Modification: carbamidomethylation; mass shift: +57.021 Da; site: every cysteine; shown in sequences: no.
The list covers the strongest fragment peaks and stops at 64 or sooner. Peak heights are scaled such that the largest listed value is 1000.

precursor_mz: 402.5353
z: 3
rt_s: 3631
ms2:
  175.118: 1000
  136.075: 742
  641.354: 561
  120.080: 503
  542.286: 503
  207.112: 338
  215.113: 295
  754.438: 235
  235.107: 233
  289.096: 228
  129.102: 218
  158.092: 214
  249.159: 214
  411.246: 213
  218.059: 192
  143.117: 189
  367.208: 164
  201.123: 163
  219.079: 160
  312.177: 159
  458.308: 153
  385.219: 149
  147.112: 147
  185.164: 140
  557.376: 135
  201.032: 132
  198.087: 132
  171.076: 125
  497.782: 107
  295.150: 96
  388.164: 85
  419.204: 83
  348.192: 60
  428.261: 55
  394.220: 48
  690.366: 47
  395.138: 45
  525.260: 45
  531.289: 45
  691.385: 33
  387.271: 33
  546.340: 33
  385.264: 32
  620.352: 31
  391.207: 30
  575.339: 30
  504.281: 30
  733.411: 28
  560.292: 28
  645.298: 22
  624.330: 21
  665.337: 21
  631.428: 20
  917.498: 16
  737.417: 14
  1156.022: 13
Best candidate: GCAYIVMVHR 0.99
Chemical formula: C52H84N16O13S2
Calculated monoisotopic mass: 1204.5845 Da
Matched intensity: 56%
Bond coverage: 8 of 9
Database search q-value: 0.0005
Measured neutral mass: 1204.584 Da
Identified fragments: 175.118 is y1+ | 136.075 is Imm-Y | 641.354 is y5+ | 542.286 is y4+ | 207.112 is internal AY-CO | 754.438 is y6+ | 235.107 is internal AY | 289.096 is b3+ | 158.092 is y1-NH3+ | 411.246 is y3+ | 218.059 is b2+ | 312.177 is y2+ | 295.150 is y2-NH3+ | 348.192 is internal AYI | 394.220 is y3-NH3+ | 395.138 is internal CAY | 525.260 is y4-NH3+ | 624.330 is y5-NH3+ | 917.498 is y7+ | 737.417 is y6-NH3+

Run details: Organisms in this study: Homo sapiens and Mus musculus. Enzyme used for proteolysis: trypsin. The instrument was Orbitrap Exploris 480.